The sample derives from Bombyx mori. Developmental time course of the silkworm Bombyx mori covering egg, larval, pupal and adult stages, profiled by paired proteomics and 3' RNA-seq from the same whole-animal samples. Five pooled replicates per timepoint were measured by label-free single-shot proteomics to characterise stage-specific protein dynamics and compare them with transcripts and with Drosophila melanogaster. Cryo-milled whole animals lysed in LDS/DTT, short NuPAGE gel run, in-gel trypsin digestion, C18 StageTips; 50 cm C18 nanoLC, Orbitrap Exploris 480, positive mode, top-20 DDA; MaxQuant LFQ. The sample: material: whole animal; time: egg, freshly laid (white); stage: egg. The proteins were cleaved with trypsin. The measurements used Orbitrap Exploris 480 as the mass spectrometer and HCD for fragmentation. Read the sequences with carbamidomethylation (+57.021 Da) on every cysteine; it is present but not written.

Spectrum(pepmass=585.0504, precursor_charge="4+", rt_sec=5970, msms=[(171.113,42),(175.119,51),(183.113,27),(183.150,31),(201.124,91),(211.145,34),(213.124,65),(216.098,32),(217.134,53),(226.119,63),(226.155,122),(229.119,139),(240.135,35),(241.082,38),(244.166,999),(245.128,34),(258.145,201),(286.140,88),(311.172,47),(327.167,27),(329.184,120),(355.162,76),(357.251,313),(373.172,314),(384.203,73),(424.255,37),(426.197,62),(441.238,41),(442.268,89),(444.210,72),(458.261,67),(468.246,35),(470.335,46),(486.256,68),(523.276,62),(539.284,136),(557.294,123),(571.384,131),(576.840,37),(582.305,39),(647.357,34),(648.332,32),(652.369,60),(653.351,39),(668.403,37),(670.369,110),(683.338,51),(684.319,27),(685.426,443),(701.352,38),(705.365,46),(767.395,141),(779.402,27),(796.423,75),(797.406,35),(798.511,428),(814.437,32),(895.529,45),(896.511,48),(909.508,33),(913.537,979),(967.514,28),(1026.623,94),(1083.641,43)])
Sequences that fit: {"GSPQYETIHPFLSLPFGHGPR": "weak"}
Interpreted peaks: {"175.119": "y1", "384.203": "y7²⁺", "523.276": "y5", "767.395": "y7", "967.514": "y9"}
Probably co-isolated: SGLDLNTILPK (2+), giving y2 244.166, b3 258.145, y3 357.251, b4 373.172, y4 470.335, b5 486.256, y5 571.384, y6 685.426, b7 701.352, y7 798.511, b8 814.437, y8 913.537, y9 1026.623, y10 1083.641